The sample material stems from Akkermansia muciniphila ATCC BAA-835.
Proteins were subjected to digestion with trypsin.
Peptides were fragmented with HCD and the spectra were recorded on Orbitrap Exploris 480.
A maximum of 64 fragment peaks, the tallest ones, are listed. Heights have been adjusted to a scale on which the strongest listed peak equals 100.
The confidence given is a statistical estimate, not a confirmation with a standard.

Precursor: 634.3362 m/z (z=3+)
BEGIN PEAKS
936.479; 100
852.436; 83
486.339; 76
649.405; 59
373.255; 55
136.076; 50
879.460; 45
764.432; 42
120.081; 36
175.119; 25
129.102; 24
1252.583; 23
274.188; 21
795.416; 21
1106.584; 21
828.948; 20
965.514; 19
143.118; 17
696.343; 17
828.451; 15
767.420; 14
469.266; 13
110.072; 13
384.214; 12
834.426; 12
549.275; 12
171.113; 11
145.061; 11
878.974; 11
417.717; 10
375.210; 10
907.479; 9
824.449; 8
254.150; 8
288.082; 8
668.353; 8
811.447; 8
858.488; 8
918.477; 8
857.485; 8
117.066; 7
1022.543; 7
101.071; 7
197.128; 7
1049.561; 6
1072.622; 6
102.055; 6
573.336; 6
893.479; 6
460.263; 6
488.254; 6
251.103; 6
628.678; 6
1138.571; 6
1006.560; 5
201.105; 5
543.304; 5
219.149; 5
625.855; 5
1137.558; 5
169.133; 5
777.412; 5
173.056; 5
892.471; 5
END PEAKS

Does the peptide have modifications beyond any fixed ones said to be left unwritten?
Negative.

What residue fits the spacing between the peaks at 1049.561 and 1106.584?
The spacing comes out at 57.023. That corresponds to glycine (G), residue mass 57.021.

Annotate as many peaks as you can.
175.119  y1+
274.188  y2+
373.255  y3+
486.339  y4+
649.405  y5+
764.432  y6+
879.460  y7+
936.479  y8+
1049.561  y9+
1106.584  y10+
828.451  y14++
878.974  y15++
907.479  y16++
145.061  b2+
549.275  b5+
696.343  b6+
795.416  b7+
852.436  b8+
965.514  b9+
1022.543  b10+
1137.558  b11+
1252.583  b12+
918.477  y8-H2O+
668.353  y12-NH3++
777.412  b7-H2O+
834.426  b8-H2O+
417.717  b8-H2O++
117.066  a2+
767.420  a7+
143.118  internal GL-CO
171.113  internal GL
173.056  internal GD
288.082  internal GDD
460.263  internal RFVG
120.081  imm. F
136.076  imm. Y
828.948  y14++ iso1
1138.571  b11+ iso1

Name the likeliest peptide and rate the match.
SGTFRFVGLGDDYLVVR (almost certain)

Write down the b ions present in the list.
b2, b5, b6, b7, b8, b9, b10, b11 and b12.